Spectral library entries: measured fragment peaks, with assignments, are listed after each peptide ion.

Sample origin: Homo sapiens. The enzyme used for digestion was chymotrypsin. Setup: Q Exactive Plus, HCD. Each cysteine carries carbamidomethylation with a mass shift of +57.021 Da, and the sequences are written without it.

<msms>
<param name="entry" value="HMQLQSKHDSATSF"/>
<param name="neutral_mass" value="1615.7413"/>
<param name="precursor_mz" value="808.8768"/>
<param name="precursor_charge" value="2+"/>
<mz>110.071 129.102 193.108 241.111 253.118 269.106 379.155 397.164 486.743 494.221 510.248 553.261 609.290 614.779 618.299 623.289 632.297 638.301 668.821 673.815 682.818 708.322 717.329 726.337 735.340 764.317 790.863 791.365 799.869 853.430 972.470 979.444 1090.471 1105.501 1107.486 1220.592 1227.567 1330.623 1331.612 1348.620</mz>
<intensity>83.8 13.1 58.5 21.2 14.7 100.0 43.7 18.4 8.1 8.7 13.6 14.6 7.9 8.4 8.6 15.7 47.8 17.2 10.7 29.3 48.4 8.3 20.2 33.5 9.9 24.5 10.1 12.3 35.3 14.0 11.7 9.2 9.7 7.9 9.5 20.3 8.9 8.4 20.7 18.6</intensity>
<assignment>"H immonium" "" "" "a2" "y2" "b2" "b3-H2O" "b3" "b8-H2O^2+" "y5-H2O" "b4" "b9^2+" "" "" "" "b11-H2O^2+" "b11^2+" "b5" "" "b12-H2O^2+" "b12^2+" "" "b13-H2O^2+" "b13^2+" "" "y7" "" "" "p-H2O^2+" "b7" "b8-H2O" "y9" "y10-NH3" "" "" "y11" "" "y12-H2O" "y12-NH3" ""</assignment>
</msms>
Estimated probability: 99%

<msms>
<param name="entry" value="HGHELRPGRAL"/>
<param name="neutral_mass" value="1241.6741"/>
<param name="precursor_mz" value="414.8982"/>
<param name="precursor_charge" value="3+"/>
<mz>101.071 110.071 129.102 132.102 136.076 147.113 167.092 185.165 195.087 253.165 257.159 314.134 324.131 335.210 352.124 353.525 357.174 365.692 377.204 391.753 400.230 408.896 409.225 445.276 456.272 461.188 468.260 496.772 505.792 506.287 512.264 513.314 514.796 515.298 516.294 524.803 544.802 553.314 571.838 901.518</mz>
<intensity>3.0 89.9 17.3 3.6 5.3 4.6 7.2 16.9 26.4 3.5 3.8 6.4 3.5 12.8 3.4 5.8 3.8 3.8 45.0 44.5 3.0 6.4 7.4 3.5 7.4 11.9 6.3 22.3 5.5 13.0 3.5 17.8 4.1 5.1 3.5 28.0 5.8 100.0 6.0 3.3</intensity>
<assignment>"" "H immonium" "" "y1" "" "" "a2" "" "b2" "" "y5^2+" "b3-H2O" "GHE internal" "y6^2+" "" "" "b6-NH3^2+" "b6^2+" "" "y7^2+" "" "p-H2O^3+" "p-NH3^3+" "" "y8^2+" "b4" "" "" "" "" "b9-NH3^2+" "y5" "" "" "y9-NH3^2+" "y9^2+" "y10-NH3^2+" "y10^2+" "" ""</assignment>
</msms>
Estimated probability: 99%